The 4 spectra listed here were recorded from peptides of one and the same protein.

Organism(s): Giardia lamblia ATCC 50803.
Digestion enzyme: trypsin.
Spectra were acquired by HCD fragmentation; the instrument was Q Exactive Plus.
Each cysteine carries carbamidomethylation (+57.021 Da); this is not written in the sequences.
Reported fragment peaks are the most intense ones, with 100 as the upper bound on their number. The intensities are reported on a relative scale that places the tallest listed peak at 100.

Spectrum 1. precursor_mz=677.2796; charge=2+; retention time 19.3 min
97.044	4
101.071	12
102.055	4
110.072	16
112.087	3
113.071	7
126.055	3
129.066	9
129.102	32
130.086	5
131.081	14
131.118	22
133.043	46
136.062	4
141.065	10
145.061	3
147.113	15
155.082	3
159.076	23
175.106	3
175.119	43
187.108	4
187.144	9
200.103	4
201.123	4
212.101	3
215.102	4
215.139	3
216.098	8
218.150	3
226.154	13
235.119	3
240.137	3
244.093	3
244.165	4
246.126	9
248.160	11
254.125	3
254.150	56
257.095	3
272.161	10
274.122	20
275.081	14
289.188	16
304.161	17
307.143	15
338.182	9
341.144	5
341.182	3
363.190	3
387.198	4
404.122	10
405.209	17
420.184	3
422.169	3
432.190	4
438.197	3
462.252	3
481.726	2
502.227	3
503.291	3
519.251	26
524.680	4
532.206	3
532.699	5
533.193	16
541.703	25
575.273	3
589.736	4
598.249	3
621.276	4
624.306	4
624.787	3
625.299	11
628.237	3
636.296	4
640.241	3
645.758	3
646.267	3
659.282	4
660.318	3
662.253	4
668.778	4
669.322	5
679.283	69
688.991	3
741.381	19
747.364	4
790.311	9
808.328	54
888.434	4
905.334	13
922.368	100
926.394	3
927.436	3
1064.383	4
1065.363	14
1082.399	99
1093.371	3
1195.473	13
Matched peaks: 175.119 [y1 +R]; 304.161 [y2 +E]; 405.209 [y3 +T]; 519.251 [y4 +N]; 679.283 [y5 +C]; 808.328 [y6 +E]; 922.368 [y7 +N]; 1082.399 [y8 +C]; 541.703 [y8²⁺]; 1195.473 [y9 +L]; 598.249 [y9²⁺]; 159.076 [b2 +GT]; 272.161 [b3 +L]; 432.190 [b4 +C]; 387.198 [y3-H2O]; 502.227 [y4-NH3]; 662.253 [y5-NH3]; 790.311 [y6-H2O]; 905.334 [y7-NH3]; 1064.383 [y8-H2O]; 1065.363 [y8-NH3]; 532.699 [y8-H2O²⁺]; 533.193 [y8-NH3²⁺]; 589.736 [y9-NH3²⁺]; 141.065 [b2-H2O]; 254.150 [b3-H2O]; 131.081 [a2]; 244.165 [a3]; 187.144 [internal TL-CO]; 215.139 [internal TL]; 216.098 [internal NT]; 244.093 [internal NE]; 246.126 [internal LC-CO]; 274.122 [internal LC]; 275.081 [internal CN]; 404.122 [internal CNE]; 102.055 [immonium E]; 112.087 [immonium R-NH3]; 133.043 [immonium C(cam)]
Call: GTLCNECNTER 99%

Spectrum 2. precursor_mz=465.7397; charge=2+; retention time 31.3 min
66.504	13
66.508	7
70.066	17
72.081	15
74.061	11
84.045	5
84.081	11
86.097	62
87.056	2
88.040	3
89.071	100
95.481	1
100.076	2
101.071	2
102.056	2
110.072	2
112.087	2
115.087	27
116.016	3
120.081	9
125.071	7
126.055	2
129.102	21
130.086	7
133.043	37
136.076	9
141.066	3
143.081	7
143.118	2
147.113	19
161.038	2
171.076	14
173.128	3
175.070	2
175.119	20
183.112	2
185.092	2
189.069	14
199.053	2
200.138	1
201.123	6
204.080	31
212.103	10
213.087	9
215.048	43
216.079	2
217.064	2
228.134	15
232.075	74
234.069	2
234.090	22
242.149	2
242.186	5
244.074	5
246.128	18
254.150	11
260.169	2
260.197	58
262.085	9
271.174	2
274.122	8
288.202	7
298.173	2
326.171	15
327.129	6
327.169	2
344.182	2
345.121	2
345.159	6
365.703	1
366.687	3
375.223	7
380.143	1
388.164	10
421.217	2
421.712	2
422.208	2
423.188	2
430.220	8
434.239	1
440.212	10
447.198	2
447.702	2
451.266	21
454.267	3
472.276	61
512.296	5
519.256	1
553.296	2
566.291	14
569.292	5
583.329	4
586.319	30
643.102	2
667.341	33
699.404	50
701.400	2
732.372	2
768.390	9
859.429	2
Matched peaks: 147.113 [y1 +K]; 260.197 [y2 +L]; 375.223 [y3 +D]; 472.276 [y4 +P]; 586.319 [y5 +N]; 699.404 [y6 +L]; 859.429 [y7 +C]; 430.220 [y7²⁺]; 232.075 [b2 +AC]; 345.159 [b3 +L]; 129.102 [y1-H2O]; 130.086 [y1-NH3]; 242.186 [y2-H2O]; 454.267 [y4-H2O]; 569.292 [y5-NH3]; 421.217 [y7-H2O²⁺]; 421.712 [y7-NH3²⁺]; 204.080 [a2]; 326.171 [internal PDL]; 327.129 [internal NPD]; 388.164 [internal CLN]; 440.212 [internal LNPD]; 70.066 [immonium P]; 84.081 [immonium K-NH3]; 86.097 [immonium L/I]; 87.056 [immonium N]; 88.040 [immonium D]; 133.043 [immonium C(cam)]
Call: ACLNPDLK 99%
Probable co-eluting peptide: CTTDYLR, 2+, precursor 464.71. Ions: 175.119 [y1]; 262.085 [b2]; 288.202 [y2]; 451.266 [y3]; 566.291 [y4]; 667.341 [y5]; 768.390 [y6]

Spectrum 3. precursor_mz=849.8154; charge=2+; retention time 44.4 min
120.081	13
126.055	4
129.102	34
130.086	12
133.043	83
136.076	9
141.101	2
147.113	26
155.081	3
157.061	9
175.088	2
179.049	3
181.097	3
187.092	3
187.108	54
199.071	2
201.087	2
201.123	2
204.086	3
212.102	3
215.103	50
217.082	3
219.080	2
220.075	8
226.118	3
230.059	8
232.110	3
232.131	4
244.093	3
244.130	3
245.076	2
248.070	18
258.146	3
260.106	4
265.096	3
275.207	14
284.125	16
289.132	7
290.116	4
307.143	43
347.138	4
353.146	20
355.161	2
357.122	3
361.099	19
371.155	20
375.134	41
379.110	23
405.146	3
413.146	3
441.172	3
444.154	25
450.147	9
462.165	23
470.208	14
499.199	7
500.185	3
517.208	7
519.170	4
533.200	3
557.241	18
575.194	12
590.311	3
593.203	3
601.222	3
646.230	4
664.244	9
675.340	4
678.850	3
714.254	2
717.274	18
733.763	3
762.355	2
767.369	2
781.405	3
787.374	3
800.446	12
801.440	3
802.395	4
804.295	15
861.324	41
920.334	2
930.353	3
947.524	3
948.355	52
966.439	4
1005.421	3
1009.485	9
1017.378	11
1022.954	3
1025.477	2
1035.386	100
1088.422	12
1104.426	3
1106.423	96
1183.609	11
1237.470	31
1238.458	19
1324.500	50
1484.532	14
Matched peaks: 147.113 [y1 +K]; 307.143 [y2 +C]; 470.208 [y3 +Y]; 557.241 [y4 +S]; 717.274 [y5 +C]; 804.295 [y6 +S]; 861.324 [y7 +G]; 948.355 [y8 +S]; 1035.386 [y9 +S]; 1106.423 [y10 +A]; 1237.470 [y11 +M]; 1324.500 [y12 +S]; 1484.532 [y13 +C]; 215.103 [b2 +DV]; 375.134 [b3 +C]; 462.165 [b4 +S]; 593.203 [b5 +M]; 664.244 [b6 +A]; 129.102 [y1-H2O]; 130.086 [y1-NH3]; 289.132 [y2-H2O]; 290.116 [y2-NH3]; 930.353 [y8-H2O]; 1017.378 [y9-H2O]; 1088.422 [y10-H2O]; 733.763 [y13-H2O²⁺]; 357.122 [b3-H2O]; 444.154 [b4-H2O]; 575.194 [b5-H2O]; 646.230 [b6-H2O]; 187.108 [a2]; 347.138 [a3]; 219.080 [internal SM]; 220.075 [internal CS-CO]; 230.059 [internal CS-H2O]; 232.110 [internal VC-CO]; 248.070 [internal CS]; 260.106 [internal VC]; 361.099 [internal CSM-H2O]; 379.110 [internal CSM]; 450.147 [internal CSMA]; 133.043 [immonium C(cam)]; 136.076 [immonium Y]
Call: DVCSMASSGSCSYCK 99%

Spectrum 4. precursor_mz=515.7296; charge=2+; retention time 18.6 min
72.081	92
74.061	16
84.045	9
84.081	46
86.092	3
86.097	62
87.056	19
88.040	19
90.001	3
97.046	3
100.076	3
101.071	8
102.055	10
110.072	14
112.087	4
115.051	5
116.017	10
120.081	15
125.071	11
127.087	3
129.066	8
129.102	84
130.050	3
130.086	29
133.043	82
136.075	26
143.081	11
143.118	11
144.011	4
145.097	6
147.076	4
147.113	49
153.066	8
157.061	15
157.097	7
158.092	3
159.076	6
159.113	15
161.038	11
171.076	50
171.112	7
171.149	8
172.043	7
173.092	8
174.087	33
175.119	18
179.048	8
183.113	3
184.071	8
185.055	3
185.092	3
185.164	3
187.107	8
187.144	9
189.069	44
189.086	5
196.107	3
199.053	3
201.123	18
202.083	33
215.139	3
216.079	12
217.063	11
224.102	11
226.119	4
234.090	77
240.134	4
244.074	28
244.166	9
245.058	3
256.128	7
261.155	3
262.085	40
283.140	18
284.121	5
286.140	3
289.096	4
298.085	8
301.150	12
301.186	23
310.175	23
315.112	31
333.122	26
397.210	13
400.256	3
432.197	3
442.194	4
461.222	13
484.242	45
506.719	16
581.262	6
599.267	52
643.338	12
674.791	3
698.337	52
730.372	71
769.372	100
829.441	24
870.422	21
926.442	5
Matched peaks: 147.113 [y1 +K]; 310.175 [y2 +Y]; 397.210 [y3 +S]; 484.242 [y4 +S]; 599.267 [y5 +D]; 698.337 [y6 +V]; 769.372 [y7 +A]; 870.422 [y8 +T]; 262.085 [b2 +CT]; 333.122 [b3 +A]; 432.197 [b4 +V]; 129.102 [y1-H2O]; 130.086 [y1-NH3]; 581.262 [y5-H2O]; 244.074 [b2-H2O]; 315.112 [b3-H2O]; 133.043 [a1]; 234.090 [a2]; 506.719 [p-H2O²⁺]; 143.118 [internal AV-CO]; 145.097 [internal TA-CO]; 171.112 [internal AV]; 173.092 [internal TA]; 286.140 [internal AVD]; 72.081 [immonium V]; 74.061 [immonium T]; 84.081 [immonium K-NH3]; 88.040 [immonium D]; 136.075 [immonium Y]
Call: CTAVDSSYK 99%
Probable co-eluting peptide: NSVSENVGPK, 2+, precursor 515.76. Ions: 202.083 [b2]; 244.166 [y2]; 301.150 [b3]; 301.186 [y3]; 400.256 [y4]; 643.338 [y6]; 730.372 [y7]; 829.441 [y8]

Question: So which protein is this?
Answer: High cysteine membrane protein Group 1 (GL50803_0015317, A8BRY1, Giardia intestinalis).